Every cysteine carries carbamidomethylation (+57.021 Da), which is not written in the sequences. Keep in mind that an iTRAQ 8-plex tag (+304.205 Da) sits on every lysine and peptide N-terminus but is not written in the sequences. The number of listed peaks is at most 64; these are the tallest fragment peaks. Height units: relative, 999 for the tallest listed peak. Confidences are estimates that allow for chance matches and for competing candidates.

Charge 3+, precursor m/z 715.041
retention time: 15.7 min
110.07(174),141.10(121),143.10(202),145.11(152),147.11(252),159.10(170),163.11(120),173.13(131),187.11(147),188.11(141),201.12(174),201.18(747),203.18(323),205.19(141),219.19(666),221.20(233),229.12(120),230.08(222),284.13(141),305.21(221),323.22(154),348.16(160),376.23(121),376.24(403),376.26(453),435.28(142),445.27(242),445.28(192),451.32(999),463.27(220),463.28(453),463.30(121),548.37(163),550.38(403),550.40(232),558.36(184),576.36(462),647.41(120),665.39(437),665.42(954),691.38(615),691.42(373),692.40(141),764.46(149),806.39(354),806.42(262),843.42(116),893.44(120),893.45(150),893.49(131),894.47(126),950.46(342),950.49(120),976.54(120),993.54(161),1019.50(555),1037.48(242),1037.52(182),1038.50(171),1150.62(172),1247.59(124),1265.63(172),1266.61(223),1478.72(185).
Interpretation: ASIDN(deam)SGSIDNVDVK 0.99
Calculated monoisotopic mass: 2142.1266 Da | Share of listed intensity explained: 49% | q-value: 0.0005 | Observed mass: 2142.101 Da | Stretches of unproven order: N11-V12
Ion assignments:
m/z 173.13: int SI-CO
m/z 201.12: int SI
m/z 229.12: int ID
m/z 305.21: tag ion
m/z 376.24: b1
m/z 435.28: a2
m/z 445.27: b2-H2O
m/z 451.32: y1
m/z 463.28: b2
m/z 548.37: a3
m/z 550.38: y2
m/z 558.36: b3-H2O
m/z 576.36: b3
m/z 647.41: y3-H2O
m/z 665.42: y3
m/z 691.38: b4
m/z 806.42: b5
m/z 893.45: b6
m/z 950.46: b7
m/z 976.54: y6-NH3
m/z 993.54: y6
m/z 1019.50: b8-H2O
m/z 1037.52: b8
m/z 1247.59: b10-H2O
m/z 1265.63: b10
m/z 1478.72: b12

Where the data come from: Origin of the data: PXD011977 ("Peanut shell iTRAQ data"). Organism: Arachis hypogaea. Conditions of this sample: run type: fraction series; material: shell; extract: high-pH reversed-phase peptide fraction; itraq channels: mixed treatment conditions. For digestion, trypsin was used. What were the spectra measured on? TripleTOF 5600.